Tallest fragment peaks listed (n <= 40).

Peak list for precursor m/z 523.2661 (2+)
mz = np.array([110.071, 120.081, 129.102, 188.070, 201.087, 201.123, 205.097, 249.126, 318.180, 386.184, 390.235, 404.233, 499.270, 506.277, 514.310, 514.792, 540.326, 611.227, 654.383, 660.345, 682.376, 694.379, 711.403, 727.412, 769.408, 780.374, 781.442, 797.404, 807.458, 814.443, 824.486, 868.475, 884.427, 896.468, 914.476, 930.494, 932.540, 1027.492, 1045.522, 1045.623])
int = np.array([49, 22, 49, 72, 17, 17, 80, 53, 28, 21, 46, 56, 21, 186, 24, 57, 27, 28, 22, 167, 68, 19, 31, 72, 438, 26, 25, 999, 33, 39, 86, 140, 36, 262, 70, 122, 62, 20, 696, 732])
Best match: DLRFQHVM
ID confidence: near certain
Could also be: -
Precursor error: +0.2 ppm; Explained intensity: 60%; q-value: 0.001; Observed mass: 1044.518 Da
What each peak is:
  110.071 immonium H
  120.081 immonium F
  201.123 a2
  249.126 y2
  386.184 y3
  660.345 b5
  769.408 a6
  780.374 b6-NH3
  797.404 b6
  868.475 a7
  896.468 b7
  930.494 y7
  1045.522 p

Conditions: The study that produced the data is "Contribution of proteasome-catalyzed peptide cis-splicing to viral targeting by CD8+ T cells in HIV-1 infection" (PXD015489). Species of origin: Homo sapiens. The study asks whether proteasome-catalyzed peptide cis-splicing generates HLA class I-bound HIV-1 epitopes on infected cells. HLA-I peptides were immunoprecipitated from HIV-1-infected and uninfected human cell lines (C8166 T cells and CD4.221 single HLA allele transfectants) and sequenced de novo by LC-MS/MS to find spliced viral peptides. Recorded for this sample: strain: C8166; material: T cell line cells; treatment: uninfected; extract: HLA class I-bound peptides (W6/32 immunoprecipitation). Note that the peptides were measured with no protease digestion. Data acquired on Orbitrap Fusion Lumos.